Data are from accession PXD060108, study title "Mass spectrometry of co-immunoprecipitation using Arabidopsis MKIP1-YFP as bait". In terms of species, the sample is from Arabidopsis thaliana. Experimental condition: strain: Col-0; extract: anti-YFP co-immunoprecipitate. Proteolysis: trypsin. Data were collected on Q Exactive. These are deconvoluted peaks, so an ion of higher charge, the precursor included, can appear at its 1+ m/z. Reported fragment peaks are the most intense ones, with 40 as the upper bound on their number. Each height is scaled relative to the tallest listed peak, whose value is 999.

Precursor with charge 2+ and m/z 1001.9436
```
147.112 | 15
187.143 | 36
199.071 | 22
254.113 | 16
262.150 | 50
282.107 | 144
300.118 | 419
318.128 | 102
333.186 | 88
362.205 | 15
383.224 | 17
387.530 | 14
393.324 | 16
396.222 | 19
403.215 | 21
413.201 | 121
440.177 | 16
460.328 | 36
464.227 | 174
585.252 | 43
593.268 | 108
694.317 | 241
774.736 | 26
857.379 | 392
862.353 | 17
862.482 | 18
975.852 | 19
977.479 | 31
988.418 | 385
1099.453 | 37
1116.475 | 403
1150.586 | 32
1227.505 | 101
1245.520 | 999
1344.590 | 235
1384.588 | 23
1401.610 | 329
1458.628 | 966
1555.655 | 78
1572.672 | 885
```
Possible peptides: {"DTTLNGGVEQMYTEMASR": "near certain, 99%"}
Chemical formula: C81H131N23O32S2; Measured neutral mass: 2001.873 Da; Order taken from the database: D1-T3, S17-R18
Peak identities: 262.150 y2, 333.186 y3, 464.227 y4, 593.268 y5, 694.317 y6, 857.379 y7, 988.418 y8, 1116.475 y9, 1245.520 y10, 1344.590 y11, 1401.610 y12, 1458.628 y13, 1572.672 y14, 318.128 b3, 1099.453 y9-NH3, 1227.505 y10-H2O, 1384.588 y12-NH3, 1555.655 y14-NH3, 199.071 b2-H2O, 300.118 b3-H2O, 413.201 b4-H2O, 585.252 b6-NH3